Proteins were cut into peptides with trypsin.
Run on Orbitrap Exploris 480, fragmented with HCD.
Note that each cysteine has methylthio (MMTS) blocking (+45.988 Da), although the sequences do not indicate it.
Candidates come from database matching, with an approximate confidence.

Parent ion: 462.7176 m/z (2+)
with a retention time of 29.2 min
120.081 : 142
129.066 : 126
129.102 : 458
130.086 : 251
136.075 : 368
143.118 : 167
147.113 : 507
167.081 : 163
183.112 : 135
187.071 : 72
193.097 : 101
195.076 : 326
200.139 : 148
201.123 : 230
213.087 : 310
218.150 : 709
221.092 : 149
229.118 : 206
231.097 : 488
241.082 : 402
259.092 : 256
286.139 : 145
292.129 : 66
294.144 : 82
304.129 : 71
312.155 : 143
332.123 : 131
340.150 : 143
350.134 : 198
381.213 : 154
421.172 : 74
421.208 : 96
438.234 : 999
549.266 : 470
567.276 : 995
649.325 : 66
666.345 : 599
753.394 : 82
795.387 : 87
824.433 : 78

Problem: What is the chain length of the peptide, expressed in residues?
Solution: 8 residues in total.

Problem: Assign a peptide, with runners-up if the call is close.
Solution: EEVEGYAK
Conf.: very strong, 99%

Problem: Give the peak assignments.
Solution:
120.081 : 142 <?>
129.066 : 126 <?>
129.102 : 458 <y1-H2O>
130.086 : 251 <y1-NH3>
136.075 : 368 <imm(Y)>
143.118 : 167 <?>
147.113 : 507 <y1>
167.081 : 163 <?>
183.112 : 135 <?>
187.071 : 72 <EG internal>
193.097 : 101 <GY-CO internal>
195.076 : 326 <?>
200.139 : 148 <y2-H2O>
201.123 : 230 <y2-NH3>
213.087 : 310 <?>
218.150 : 709 <y2>
221.092 : 149 <GY internal>
229.118 : 206 <EV internal>
231.097 : 488 <a2>
241.082 : 402 <b2-H2O>
259.092 : 256 <b2>
286.139 : 145 <VEG internal>
292.129 : 66 <GYA internal>
294.144 : 82 <?>
304.129 : 71 <?>
312.155 : 143 <?>
332.123 : 131 <EGY-H2O internal>
340.150 : 143 <b3-H2O>
350.134 : 198 <EGY internal>
381.213 : 154 <y3>
421.172 : 74 <EGYA internal>
421.208 : 96 <y4-NH3>
438.234 : 999 <y4>
549.266 : 470 <y5-H2O>
567.276 : 995 <y5>
649.325 : 66 <y6-NH3>
666.345 : 599 <y6>
753.394 : 82 <?>
795.387 : 87 <y7>
824.433 : 78 <?>

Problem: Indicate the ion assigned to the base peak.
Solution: The ion observed at m/z 438.234 is y4. It represents the last 4 residues (GYAK), charge 1+.

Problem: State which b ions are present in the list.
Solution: b2.